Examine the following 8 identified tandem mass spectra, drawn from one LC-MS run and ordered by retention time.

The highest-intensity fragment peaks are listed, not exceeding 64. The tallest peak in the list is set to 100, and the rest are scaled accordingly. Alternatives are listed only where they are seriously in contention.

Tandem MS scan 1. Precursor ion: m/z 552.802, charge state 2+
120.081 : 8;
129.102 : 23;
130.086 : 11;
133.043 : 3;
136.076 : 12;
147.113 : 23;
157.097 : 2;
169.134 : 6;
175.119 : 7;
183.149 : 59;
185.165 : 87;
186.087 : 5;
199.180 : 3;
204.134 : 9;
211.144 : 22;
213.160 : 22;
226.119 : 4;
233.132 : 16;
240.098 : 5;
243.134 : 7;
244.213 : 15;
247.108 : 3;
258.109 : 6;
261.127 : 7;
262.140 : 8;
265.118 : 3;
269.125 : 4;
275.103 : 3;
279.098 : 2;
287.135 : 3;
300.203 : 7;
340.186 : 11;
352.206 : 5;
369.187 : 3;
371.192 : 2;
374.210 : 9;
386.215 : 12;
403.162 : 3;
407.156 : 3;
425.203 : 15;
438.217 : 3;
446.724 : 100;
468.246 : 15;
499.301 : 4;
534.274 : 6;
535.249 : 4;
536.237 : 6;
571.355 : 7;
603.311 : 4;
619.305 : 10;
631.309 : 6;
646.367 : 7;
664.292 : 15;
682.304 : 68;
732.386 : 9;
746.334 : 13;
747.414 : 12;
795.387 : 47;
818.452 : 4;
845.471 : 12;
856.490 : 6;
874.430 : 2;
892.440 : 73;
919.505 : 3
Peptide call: LVPIEQYDK
Probability: 99%
Bond coverage: 6 of 8 | Precursor neutral mass: 1103.589 Da | Residues the ladder does not order: L1-V2, E5-Q6
Marked peaks:
120.081 : 8 none;
129.102 : 23 y1-H2O;
130.086 : 11 y1-NH3;
133.043 : 3 none;
136.076 : 12 immonium Y;
147.113 : 23 y1;
157.097 : 2 none;
169.134 : 6 none;
175.119 : 7 none;
183.149 : 59 int PI-CO;
185.165 : 87 a2;
186.087 : 5 none;
199.180 : 3 none;
204.134 : 9 none;
211.144 : 22 int PI;
213.160 : 22 b2;
226.119 : 4 none;
233.132 : 16 none;
240.098 : 5 int EQ-H2O;
243.134 : 7 int IE;
244.213 : 15 none;
247.108 : 3 none;
258.109 : 6 int EQ;
261.127 : 7 none;
262.140 : 8 y2;
265.118 : 3 none;
269.125 : 4 none;
275.103 : 3 none;
279.098 : 2 int YD;
287.135 : 3 none;
300.203 : 7 none;
340.186 : 11 int PIE;
352.206 : 5 none;
369.187 : 3 none;
371.192 : 2 int IEQ;
374.210 : 9 none;
386.215 : 12 none;
403.162 : 3 none;
407.156 : 3 int QYD;
425.203 : 15 y3;
438.217 : 3 none;
446.724 : 100 y7++;
468.246 : 15 int PIEQ;
499.301 : 4 none;
534.274 : 6 none;
535.249 : 4 y4-H2O;
536.237 : 6 y4-NH3;
571.355 : 7 none;
603.311 : 4 none;
619.305 : 10 none;
631.309 : 6 int PIEQY;
646.367 : 7 none;
664.292 : 15 y5-H2O;
682.304 : 68 y5;
732.386 : 9 none;
746.334 : 13 int PIEQYD;
747.414 : 12 none;
795.387 : 47 y6;
818.452 : 4 none;
845.471 : 12 none;
856.490 : 6 none;
874.430 : 2 y7-H2O;
892.440 : 73 y7;
919.505 : 3 none
Probable co-eluting peptide: M[+15.9949]ILIGDSGVGK, 2+, precursor 553.30. Ions: y2 204.134, b2 261.127, b3 374.210, y7 619.305, y8 732.386, y9 845.471

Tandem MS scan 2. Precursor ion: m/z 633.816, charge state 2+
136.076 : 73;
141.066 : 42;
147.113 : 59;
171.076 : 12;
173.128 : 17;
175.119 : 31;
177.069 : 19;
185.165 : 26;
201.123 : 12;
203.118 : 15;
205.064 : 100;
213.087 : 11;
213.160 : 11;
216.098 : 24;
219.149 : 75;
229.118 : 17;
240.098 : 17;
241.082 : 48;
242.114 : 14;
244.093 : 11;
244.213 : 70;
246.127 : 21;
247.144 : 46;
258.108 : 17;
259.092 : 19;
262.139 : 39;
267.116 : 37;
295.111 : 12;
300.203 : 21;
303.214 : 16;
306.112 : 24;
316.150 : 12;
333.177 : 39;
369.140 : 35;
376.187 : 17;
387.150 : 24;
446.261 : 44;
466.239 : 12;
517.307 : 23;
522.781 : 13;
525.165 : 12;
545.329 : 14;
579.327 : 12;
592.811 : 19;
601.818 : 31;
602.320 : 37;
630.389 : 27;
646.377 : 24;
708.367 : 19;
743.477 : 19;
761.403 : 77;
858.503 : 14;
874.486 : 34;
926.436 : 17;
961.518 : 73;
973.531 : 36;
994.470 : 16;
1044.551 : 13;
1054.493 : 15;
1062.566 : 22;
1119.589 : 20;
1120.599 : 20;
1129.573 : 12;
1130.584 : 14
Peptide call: M[+15.9949]GTSIDTVLADK
Probability: 99%
Bond coverage: 11 of 11 | Precursor neutral mass: 1265.617 Da | Residues the ladder does not order: none
Marked peaks:
136.076 : 73 none;
141.066 : 42 b2-CH4SO;
147.113 : 59 y1;
171.076 : 12 none;
173.128 : 17 none;
175.119 : 31 none;
177.069 : 19 a2;
185.165 : 26 none;
201.123 : 12 none;
203.118 : 15 none;
205.064 : 100 b2;
213.087 : 11 none;
213.160 : 11 none;
216.098 : 24 none;
219.149 : 75 none;
229.118 : 17 none;
240.098 : 17 none;
241.082 : 48 none;
242.114 : 14 b3-CH4SO;
244.093 : 11 none;
244.213 : 70 none;
246.127 : 21 none;
247.144 : 46 none;
258.108 : 17 none;
259.092 : 19 none;
262.139 : 39 y2;
267.116 : 37 none;
295.111 : 12 none;
300.203 : 21 none;
303.214 : 16 none;
306.112 : 24 b3;
316.150 : 12 y3-NH3;
333.177 : 39 y3;
369.140 : 35 none;
376.187 : 17 none;
387.150 : 24 none;
446.261 : 44 y4;
466.239 : 12 none;
517.307 : 23 none;
522.781 : 13 y10-H2O++;
525.165 : 12 none;
545.329 : 14 y5;
579.327 : 12 none;
592.811 : 19 none;
601.818 : 31 precursor-CH4SO++;
602.320 : 37 precursor-CH4SO++ iso1;
630.389 : 27 none;
646.377 : 24 y6;
708.367 : 19 none;
743.477 : 19 none;
761.403 : 77 y7;
858.503 : 14 none;
874.486 : 34 y8;
926.436 : 17 none;
961.518 : 73 y9;
973.531 : 36 none;
994.470 : 16 none;
1044.551 : 13 y10-H2O;
1054.493 : 15 none;
1062.566 : 22 y10;
1119.589 : 20 y11;
1120.599 : 20 y11 iso1;
1129.573 : 12 none;
1130.584 : 14 none

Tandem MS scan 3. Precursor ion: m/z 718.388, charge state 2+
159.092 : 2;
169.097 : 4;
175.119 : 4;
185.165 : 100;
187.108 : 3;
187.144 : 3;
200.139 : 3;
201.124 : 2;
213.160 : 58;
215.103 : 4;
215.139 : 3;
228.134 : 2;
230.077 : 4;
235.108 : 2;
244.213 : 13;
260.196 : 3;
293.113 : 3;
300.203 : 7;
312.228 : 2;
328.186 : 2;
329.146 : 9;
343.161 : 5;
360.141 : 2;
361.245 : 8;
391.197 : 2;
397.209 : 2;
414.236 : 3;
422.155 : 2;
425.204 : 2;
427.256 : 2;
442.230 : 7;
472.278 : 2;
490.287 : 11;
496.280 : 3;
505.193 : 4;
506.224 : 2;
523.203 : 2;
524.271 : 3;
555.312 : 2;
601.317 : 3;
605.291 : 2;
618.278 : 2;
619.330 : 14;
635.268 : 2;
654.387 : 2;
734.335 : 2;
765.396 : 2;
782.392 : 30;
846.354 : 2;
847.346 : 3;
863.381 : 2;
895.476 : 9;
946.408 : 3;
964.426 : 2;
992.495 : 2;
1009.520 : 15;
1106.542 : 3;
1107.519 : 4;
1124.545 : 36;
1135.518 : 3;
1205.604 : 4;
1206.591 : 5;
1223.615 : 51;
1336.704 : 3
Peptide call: VIVDNLYEETIK
Probability: 99%
Bond coverage: 10 of 11 | Precursor neutral mass: 1434.761 Da | Residues the ladder does not order: I11-K12
Marked peaks:
159.092 : 2 none;
169.097 : 4 none;
175.119 : 4 none;
185.165 : 100 a2;
187.108 : 3 int VD-CO;
187.144 : 3 int TI-CO;
200.139 : 3 int NL-CO;
201.124 : 2 none;
213.160 : 58 b2;
215.103 : 4 int VD;
215.139 : 3 int TI;
228.134 : 2 int NL;
230.077 : 4 int DN;
235.108 : 2 none;
244.213 : 13 none;
260.196 : 3 y2;
293.113 : 3 int YE;
300.203 : 7 none;
312.228 : 2 b3;
328.186 : 2 int IVD;
329.146 : 9 int VDN;
343.161 : 5 int DNL;
360.141 : 2 int EET;
361.245 : 8 y3;
391.197 : 2 int NLY;
397.209 : 2 none;
414.236 : 3 none;
422.155 : 2 int YEE;
425.204 : 2 none;
427.256 : 2 b4;
442.230 : 7 int IVDN;
472.278 : 2 y4-H2O;
490.287 : 11 y4;
496.280 : 3 none;
505.193 : 4 none;
506.224 : 2 int DNLY;
523.203 : 2 int YEET;
524.271 : 3 b5-NH3;
555.312 : 2 none;
601.317 : 3 y5-H2O;
605.291 : 2 none;
618.278 : 2 none;
619.330 : 14 y5;
635.268 : 2 none;
654.387 : 2 b6;
734.335 : 2 none;
765.396 : 2 none;
782.392 : 30 y6;
846.354 : 2 none;
847.346 : 3 none;
863.381 : 2 none;
895.476 : 9 y7;
946.408 : 3 none;
964.426 : 2 none;
992.495 : 2 y8-NH3;
1009.520 : 15 y8;
1106.542 : 3 y9-H2O;
1107.519 : 4 y9-NH3;
1124.545 : 36 y9;
1135.518 : 3 none;
1205.604 : 4 y10-H2O;
1206.591 : 5 y10-NH3;
1223.615 : 51 y10;
1336.704 : 3 y11

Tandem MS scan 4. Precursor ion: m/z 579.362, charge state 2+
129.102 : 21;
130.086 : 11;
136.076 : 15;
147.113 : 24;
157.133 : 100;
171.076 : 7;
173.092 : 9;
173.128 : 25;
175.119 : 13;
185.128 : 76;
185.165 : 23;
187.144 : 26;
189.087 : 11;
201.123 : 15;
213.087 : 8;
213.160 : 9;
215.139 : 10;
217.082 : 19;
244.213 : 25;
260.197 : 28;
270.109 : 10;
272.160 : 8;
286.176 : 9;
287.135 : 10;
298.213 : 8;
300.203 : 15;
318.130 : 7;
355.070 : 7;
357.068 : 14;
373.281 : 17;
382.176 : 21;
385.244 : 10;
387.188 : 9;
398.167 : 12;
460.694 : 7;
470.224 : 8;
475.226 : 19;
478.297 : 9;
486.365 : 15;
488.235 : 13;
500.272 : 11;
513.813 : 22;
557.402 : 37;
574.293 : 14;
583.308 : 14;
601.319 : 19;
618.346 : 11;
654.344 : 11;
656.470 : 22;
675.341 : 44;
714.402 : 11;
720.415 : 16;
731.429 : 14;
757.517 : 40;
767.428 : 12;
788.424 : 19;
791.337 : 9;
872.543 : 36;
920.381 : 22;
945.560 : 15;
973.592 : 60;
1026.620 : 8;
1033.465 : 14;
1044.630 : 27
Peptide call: LATDTVALILK
Probability: 99%
Bond coverage: 10 of 10 | Precursor neutral mass: 1156.709 Da | Residues the ladder does not order: none
Marked peaks:
129.102 : 21 y1-H2O;
130.086 : 11 y1-NH3;
136.076 : 15 none;
147.113 : 24 y1;
157.133 : 100 a2;
171.076 : 7 none;
173.092 : 9 int AT;
173.128 : 25 int TV-CO;
175.119 : 13 none;
185.128 : 76 b2;
185.165 : 23 none;
187.144 : 26 none;
189.087 : 11 int TD-CO;
201.123 : 15 int TV;
213.087 : 8 none;
213.160 : 9 none;
215.139 : 10 none;
217.082 : 19 int TD;
244.213 : 25 none;
260.197 : 28 y2;
270.109 : 10 none;
272.160 : 8 int TVA;
286.176 : 9 b3;
287.135 : 10 none;
298.213 : 8 int ALI;
300.203 : 15 none;
318.130 : 7 int TDT;
355.070 : 7 none;
357.068 : 14 none;
373.281 : 17 y3;
382.176 : 21 none;
385.244 : 10 int TVAL;
387.188 : 9 int DTVA;
398.167 : 12 none;
460.694 : 7 none;
470.224 : 8 none;
475.226 : 19 none;
478.297 : 9 y9-H2O++;
486.365 : 15 y4;
488.235 : 13 none;
500.272 : 11 none;
513.813 : 22 y10-H2O++;
557.402 : 37 y5;
574.293 : 14 none;
583.308 : 14 b6-H2O;
601.319 : 19 b6;
618.346 : 11 none;
654.344 : 11 b7-H2O;
656.470 : 22 y6;
675.341 : 44 none;
714.402 : 11 none;
720.415 : 16 none;
731.429 : 14 none;
757.517 : 40 y7;
767.428 : 12 b8-H2O;
788.424 : 19 none;
791.337 : 9 none;
872.543 : 36 y8;
920.381 : 22 none;
945.560 : 15 none;
973.592 : 60 y9;
1026.620 : 8 y10-H2O;
1033.465 : 14 none;
1044.630 : 27 y10

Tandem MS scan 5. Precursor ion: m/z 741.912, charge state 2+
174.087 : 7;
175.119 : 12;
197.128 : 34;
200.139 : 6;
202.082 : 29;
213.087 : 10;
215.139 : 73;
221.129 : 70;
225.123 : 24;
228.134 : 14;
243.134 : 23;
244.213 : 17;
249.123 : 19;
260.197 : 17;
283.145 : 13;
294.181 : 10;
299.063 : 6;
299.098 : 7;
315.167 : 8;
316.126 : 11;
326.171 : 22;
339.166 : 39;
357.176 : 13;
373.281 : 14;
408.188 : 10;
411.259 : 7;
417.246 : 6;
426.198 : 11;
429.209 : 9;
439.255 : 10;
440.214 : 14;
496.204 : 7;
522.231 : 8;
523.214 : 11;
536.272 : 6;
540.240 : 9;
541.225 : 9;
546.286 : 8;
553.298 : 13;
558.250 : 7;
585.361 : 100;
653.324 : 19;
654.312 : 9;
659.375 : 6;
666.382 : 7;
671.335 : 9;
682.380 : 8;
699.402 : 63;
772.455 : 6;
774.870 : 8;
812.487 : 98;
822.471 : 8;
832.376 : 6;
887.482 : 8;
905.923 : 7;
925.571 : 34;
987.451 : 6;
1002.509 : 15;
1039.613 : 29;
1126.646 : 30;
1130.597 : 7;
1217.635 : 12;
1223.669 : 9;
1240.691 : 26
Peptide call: ELNSNILNPDLLK
Probability: 99%
Bond coverage: 9 of 12 | Precursor neutral mass: 1481.809 Da | Residues the ladder does not order: E1-L2, P9-D10, L12-K13
Marked peaks:
174.087 : 7 int NS-CO;
175.119 : 12 none;
197.128 : 34 none;
200.139 : 6 int LN-CO;
202.082 : 29 int NS;
213.087 : 10 int PD;
215.139 : 73 a2;
221.129 : 70 none;
225.123 : 24 b2-H2O;
228.134 : 14 int LN;
243.134 : 23 b2;
244.213 : 17 none;
249.123 : 19 none;
260.197 : 17 y2;
283.145 : 13 none;
294.181 : 10 none;
299.063 : 6 none;
299.098 : 7 none;
315.167 : 8 int LNS;
316.126 : 11 int NSN;
326.171 : 22 int PDL;
339.166 : 39 b3-H2O;
357.176 : 13 b3;
373.281 : 14 y3;
408.188 : 10 none;
411.259 : 7 none;
417.246 : 6 none;
426.198 : 11 b4-H2O;
429.209 : 9 int LNSN;
439.255 : 10 int PDLL;
440.214 : 14 int LNPD;
496.204 : 7 none;
522.231 : 8 none;
523.214 : 11 none;
536.272 : 6 none;
540.240 : 9 b5-H2O;
541.225 : 9 b5-NH3;
546.286 : 8 none;
553.298 : 13 none;
558.250 : 7 b5;
585.361 : 100 y5;
653.324 : 19 b6-H2O;
654.312 : 9 b6-NH3;
659.375 : 6 none;
666.382 : 7 none;
671.335 : 9 b6;
682.380 : 8 y6-NH3;
699.402 : 63 y6;
772.455 : 6 none;
774.870 : 8 none;
812.487 : 98 y7;
822.471 : 8 none;
832.376 : 6 none;
887.482 : 8 none;
905.923 : 7 none;
925.571 : 34 y8;
987.451 : 6 none;
1002.509 : 15 none;
1039.613 : 29 y9;
1126.646 : 30 y10;
1130.597 : 7 none;
1217.635 : 12 none;
1223.669 : 9 y11-NH3;
1240.691 : 26 y11
Probable co-eluting peptide: TFYFDSDESKDDLIELER, 3+, precursor 741.34. Ions: y1 175.119, b2 249.123, y3 417.246, y4 546.286, y5 659.375, y6 772.455, y7 887.482, y8 1002.509, y9 1130.597, y10 1217.635

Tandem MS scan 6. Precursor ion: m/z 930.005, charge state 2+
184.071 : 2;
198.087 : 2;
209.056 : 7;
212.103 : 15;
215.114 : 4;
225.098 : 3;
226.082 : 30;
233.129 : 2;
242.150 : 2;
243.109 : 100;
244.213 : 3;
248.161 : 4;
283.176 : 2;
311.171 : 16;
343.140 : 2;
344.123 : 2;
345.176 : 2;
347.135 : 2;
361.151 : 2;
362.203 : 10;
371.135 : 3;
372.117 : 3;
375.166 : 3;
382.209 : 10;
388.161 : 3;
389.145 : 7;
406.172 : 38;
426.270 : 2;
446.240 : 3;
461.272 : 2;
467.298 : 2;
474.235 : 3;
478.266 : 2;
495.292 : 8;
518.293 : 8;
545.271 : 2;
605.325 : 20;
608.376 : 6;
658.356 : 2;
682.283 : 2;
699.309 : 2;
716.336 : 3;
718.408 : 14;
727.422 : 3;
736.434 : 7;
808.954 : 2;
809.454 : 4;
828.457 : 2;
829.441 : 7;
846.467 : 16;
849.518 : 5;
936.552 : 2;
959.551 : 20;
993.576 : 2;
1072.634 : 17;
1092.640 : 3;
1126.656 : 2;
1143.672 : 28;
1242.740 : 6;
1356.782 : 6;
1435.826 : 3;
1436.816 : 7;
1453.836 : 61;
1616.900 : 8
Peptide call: NQYPNVALLQISGVNTK
Probability: 99%
Bond coverage: 14 of 16 | Precursor neutral mass: 1857.995 Da | Residues the ladder does not order: N1-Q2, T16-K17
Marked peaks:
184.071 : 2 none;
198.087 : 2 none;
209.056 : 7 none;
212.103 : 15 int PN;
215.114 : 4 a2;
225.098 : 3 b2-H2O;
226.082 : 30 b2-NH3;
233.129 : 2 none;
242.150 : 2 int LQ;
243.109 : 100 b2;
244.213 : 3 none;
248.161 : 4 y2;
283.176 : 2 none;
311.171 : 16 int PNV;
343.140 : 2 none;
344.123 : 2 none;
345.176 : 2 y3-NH3;
347.135 : 2 none;
361.151 : 2 none;
362.203 : 10 y3;
371.135 : 3 none;
372.117 : 3 none;
375.166 : 3 int YPN;
382.209 : 10 int PNVA;
388.161 : 3 b3-H2O;
389.145 : 7 b3-NH3;
406.172 : 38 b3;
426.270 : 2 int ALLQ;
446.240 : 3 none;
461.272 : 2 y4;
467.298 : 2 none;
474.235 : 3 int YPNV;
478.266 : 2 none;
495.292 : 8 int PNVAL;
518.293 : 8 y5;
545.271 : 2 none;
605.325 : 20 y6;
608.376 : 6 int PNVALL;
658.356 : 2 none;
682.283 : 2 none;
699.309 : 2 b6-NH3;
716.336 : 3 b6;
718.408 : 14 y7;
727.422 : 3 y14++;
736.434 : 7 none;
808.954 : 2 y15++;
809.454 : 4 y15++ iso1;
828.457 : 2 y8-H2O;
829.441 : 7 y8-NH3;
846.467 : 16 y8;
849.518 : 5 none;
936.552 : 2 none;
959.551 : 20 y9;
993.576 : 2 none;
1072.634 : 17 y10;
1092.640 : 3 none;
1126.656 : 2 y11-NH3;
1143.672 : 28 y11;
1242.740 : 6 y12;
1356.782 : 6 y13;
1435.826 : 3 y14-H2O;
1436.816 : 7 y14-NH3;
1453.836 : 61 y14;
1616.900 : 8 y15

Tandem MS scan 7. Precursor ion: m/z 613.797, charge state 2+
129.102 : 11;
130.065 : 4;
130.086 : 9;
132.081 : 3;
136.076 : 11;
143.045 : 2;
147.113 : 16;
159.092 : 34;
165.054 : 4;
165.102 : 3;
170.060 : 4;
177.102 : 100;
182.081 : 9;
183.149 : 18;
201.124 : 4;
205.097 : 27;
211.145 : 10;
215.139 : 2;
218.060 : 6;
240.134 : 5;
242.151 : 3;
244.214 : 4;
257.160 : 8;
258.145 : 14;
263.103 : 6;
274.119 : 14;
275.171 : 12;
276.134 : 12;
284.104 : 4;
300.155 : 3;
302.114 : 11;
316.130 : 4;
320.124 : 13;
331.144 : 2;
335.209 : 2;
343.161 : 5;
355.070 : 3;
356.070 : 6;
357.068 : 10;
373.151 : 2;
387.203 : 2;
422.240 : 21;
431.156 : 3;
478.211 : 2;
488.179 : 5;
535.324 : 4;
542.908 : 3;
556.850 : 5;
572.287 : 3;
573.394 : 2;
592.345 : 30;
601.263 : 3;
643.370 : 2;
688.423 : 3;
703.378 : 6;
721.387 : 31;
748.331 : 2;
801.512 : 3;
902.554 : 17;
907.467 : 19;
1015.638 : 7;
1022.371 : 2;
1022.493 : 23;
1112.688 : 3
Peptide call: GFDWEGLFQK
Probability: 99%
Bond coverage: 8 of 9 | Precursor neutral mass: 1225.579 Da | Residues the ladder does not order: G1-F2
Marked peaks:
129.102 : 11 y1-H2O;
130.065 : 4 none;
130.086 : 9 y1-NH3;
132.081 : 3 none;
136.076 : 11 none;
143.045 : 2 none;
147.113 : 16 y1;
159.092 : 34 immonium W;
165.054 : 4 none;
165.102 : 3 none;
170.060 : 4 none;
177.102 : 100 a2;
182.081 : 9 none;
183.149 : 18 none;
201.124 : 4 none;
205.097 : 27 b2;
211.145 : 10 none;
215.139 : 2 none;
218.060 : 6 none;
240.134 : 5 none;
242.151 : 3 none;
244.214 : 4 none;
257.160 : 8 y2-H2O;
258.145 : 14 y2-NH3;
263.103 : 6 int FD;
274.119 : 14 none;
275.171 : 12 y2;
276.134 : 12 int FQ;
284.104 : 4 none;
300.155 : 3 int EGL;
302.114 : 11 b3-H2O;
316.130 : 4 int WE;
320.124 : 13 b3;
331.144 : 2 none;
335.209 : 2 none;
343.161 : 5 none;
355.070 : 3 none;
356.070 : 6 none;
357.068 : 10 none;
373.151 : 2 int WEG;
387.203 : 2 none;
422.240 : 21 y3;
431.156 : 3 int DWE;
478.211 : 2 none;
488.179 : 5 int DWEG;
535.324 : 4 y4;
542.908 : 3 none;
556.850 : 5 none;
572.287 : 3 none;
573.394 : 2 none;
592.345 : 30 y5;
601.263 : 3 none;
643.370 : 2 none;
688.423 : 3 none;
703.378 : 6 y6-H2O;
721.387 : 31 y6;
748.331 : 2 none;
801.512 : 3 none;
902.554 : 17 none;
907.467 : 19 y7;
1015.638 : 7 none;
1022.371 : 2 none;
1022.493 : 23 y8;
1112.688 : 3 none

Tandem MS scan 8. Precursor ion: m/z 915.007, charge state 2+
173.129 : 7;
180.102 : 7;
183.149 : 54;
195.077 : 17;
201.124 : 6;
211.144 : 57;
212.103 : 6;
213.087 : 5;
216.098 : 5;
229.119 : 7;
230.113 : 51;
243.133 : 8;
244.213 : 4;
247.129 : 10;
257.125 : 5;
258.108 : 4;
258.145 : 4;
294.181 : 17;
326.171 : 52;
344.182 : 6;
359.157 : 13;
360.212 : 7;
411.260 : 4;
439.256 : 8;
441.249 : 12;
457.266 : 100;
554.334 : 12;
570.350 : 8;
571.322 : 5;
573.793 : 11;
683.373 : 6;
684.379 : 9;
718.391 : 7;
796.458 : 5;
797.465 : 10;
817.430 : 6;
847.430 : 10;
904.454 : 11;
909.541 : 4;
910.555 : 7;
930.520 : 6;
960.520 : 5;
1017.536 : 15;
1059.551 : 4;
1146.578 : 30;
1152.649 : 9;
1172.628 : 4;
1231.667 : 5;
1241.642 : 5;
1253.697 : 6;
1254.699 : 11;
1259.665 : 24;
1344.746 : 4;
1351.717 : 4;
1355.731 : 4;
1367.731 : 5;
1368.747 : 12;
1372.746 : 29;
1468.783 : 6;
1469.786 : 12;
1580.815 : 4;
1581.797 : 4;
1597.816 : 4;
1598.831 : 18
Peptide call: SLGANKFEGIEIIPLDI
Probability: 99%
Bond coverage: 12 of 16 | Precursor neutral mass: 1827.999 Da | Residues the ladder does not order: S1-L2, A4-K6, D16-I17
Marked peaks:
173.129 : 7 a2;
180.102 : 7 none;
183.149 : 54 none;
195.077 : 17 none;
201.124 : 6 b2;
211.144 : 57 none;
212.103 : 6 none;
213.087 : 5 none;
216.098 : 5 none;
229.119 : 7 y2-H2O;
230.113 : 51 none;
243.133 : 8 none;
244.213 : 4 none;
247.129 : 10 y2;
257.125 : 5 none;
258.108 : 4 none;
258.145 : 4 b3;
294.181 : 17 none;
326.171 : 52 int PLD;
344.182 : 6 none;
359.157 : 13 none;
360.212 : 7 y3;
411.260 : 4 none;
439.256 : 8 y4-H2O;
441.249 : 12 none;
457.266 : 100 y4;
554.334 : 12 none;
570.350 : 8 y5;
571.322 : 5 b6;
573.793 : 11 b11++;
683.373 : 6 none;
684.379 : 9 none;
718.391 : 7 b7;
796.458 : 5 none;
797.465 : 10 none;
817.430 : 6 none;
847.430 : 10 b8;
904.454 : 11 b9;
909.541 : 4 none;
910.555 : 7 none;
930.520 : 6 none;
960.520 : 5 none;
1017.536 : 15 b10;
1059.551 : 4 none;
1146.578 : 30 b11;
1152.649 : 9 none;
1172.628 : 4 none;
1231.667 : 5 a12;
1241.642 : 5 b12-H2O;
1253.697 : 6 none;
1254.699 : 11 none;
1259.665 : 24 b12;
1344.746 : 4 a13;
1351.717 : 4 none;
1355.731 : 4 b13-NH3;
1367.731 : 5 none;
1368.747 : 12 none;
1372.746 : 29 b13;
1468.783 : 6 none;
1469.786 : 12 none;
1580.815 : 4 none;
1581.797 : 4 none;
1597.816 : 4 none;
1598.831 : 18 none
Probable co-eluting peptide: TQETNTNQLLELFFK, 2+, precursor 913.47. Ions: b2 230.113, y2 294.181, b3 359.157, y3 441.249, y4 554.334, y5 683.373, y6 796.458, y7 909.541

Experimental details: The sample was prepared from Entamoeba histolytica HM-1:IMSS. The study asks which proteins bind the Rho small GTPase EhRacM, a negative regulator of macropinocytosis in Entamoeba histolytica. HA-tagged EhRacM and an empty HA vector (mock) were expressed in trophozoites, crosslinked, and immunoprecipitated with anti-HA. Three independent co-IP pairs were analysed by shotgun proteomics. Sample conditions: strain: HM-1:IMSS; material: trophozoites; genotype: HA-EhRacM overexpression; treatment: DSP crosslinking; medium: BIS medium; extract: anti-HA co-immunoprecipitation eluate. Digestion was done with trypsin. The mass spectrometer used for acquisition was Orbitrap Fusion Lumos.